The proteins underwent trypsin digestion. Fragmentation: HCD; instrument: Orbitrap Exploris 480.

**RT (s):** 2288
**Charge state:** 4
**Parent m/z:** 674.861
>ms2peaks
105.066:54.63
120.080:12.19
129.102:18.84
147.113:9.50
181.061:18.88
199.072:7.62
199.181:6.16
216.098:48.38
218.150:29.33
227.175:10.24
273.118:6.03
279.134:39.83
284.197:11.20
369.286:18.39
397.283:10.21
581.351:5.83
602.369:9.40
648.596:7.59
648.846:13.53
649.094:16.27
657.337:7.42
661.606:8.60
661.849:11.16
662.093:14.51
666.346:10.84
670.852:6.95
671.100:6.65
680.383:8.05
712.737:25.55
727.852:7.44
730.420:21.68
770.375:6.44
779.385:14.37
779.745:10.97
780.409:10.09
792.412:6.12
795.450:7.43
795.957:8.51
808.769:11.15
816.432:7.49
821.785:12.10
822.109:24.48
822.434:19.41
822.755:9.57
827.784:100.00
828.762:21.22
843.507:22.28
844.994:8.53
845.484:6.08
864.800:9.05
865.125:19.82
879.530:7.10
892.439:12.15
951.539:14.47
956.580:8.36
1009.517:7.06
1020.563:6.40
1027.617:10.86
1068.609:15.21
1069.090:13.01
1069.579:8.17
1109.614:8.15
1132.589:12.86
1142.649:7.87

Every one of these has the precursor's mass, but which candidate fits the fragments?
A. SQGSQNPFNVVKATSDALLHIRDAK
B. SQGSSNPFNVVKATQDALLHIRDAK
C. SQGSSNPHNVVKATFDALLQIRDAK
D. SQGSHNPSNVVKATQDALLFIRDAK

C; SQGSSNPHNVVKATFDALLQIRDAK.

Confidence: almost certain
Ions assigned:
120.080 → imm F
129.102 → y_1-H2O
147.113 → y_1
199.072 → b_2-NH3
199.181 → LL-CO internal
216.098 → b_2
218.150 → y_2
227.175 → LL internal
273.118 → b_3
602.369 → y_5
680.383 → y_18³⁺
712.737 → y_19³⁺
730.420 → y_6
795.450 → y_14²⁺
795.957 → y_14²⁺ isotope
808.769 → y_22³⁺
827.784 → y_23³⁺
843.507 → y_7
844.994 → y_15²⁺
951.539 → y_17²⁺
956.580 → y_8
1027.617 → y_9
1068.609 → y_19²⁺
1142.649 → y_10